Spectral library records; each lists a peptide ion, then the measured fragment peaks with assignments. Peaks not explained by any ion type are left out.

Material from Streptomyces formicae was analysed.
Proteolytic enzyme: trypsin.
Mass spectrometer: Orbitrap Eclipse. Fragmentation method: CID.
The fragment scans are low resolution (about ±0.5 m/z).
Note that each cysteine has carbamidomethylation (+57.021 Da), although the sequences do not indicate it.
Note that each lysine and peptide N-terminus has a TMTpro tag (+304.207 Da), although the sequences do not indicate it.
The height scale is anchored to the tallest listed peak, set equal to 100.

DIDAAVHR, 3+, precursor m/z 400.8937
156.54 4 y2²⁺
175.13 23 y1
206.13 13 y3²⁺
241.63 25 y4²⁺
277.11 84 y5²⁺
312.15 65 y2
324.67 14 b3²⁺
334.61 19 y6²⁺
360.17 43 b4²⁺
391.17 28 y7²⁺
394.88 34 precursor-H2O³⁺
411.24 88 y3
412.18 14 y3 isotope
420.22 44 b1
421.28 3 b1 isotope
482.27 80 y4
513.80 14 b7²⁺
533.31 41 b2
534.23 3 b2 isotope
553.36 34 y5
554.27 5 y5 isotope
648.38 100 b3
649.35 17 b3 isotope
719.38 43 b4
790.42 24 b5
791.56 3 b5 isotope
889.43 5 b6
Match confidence: 0.99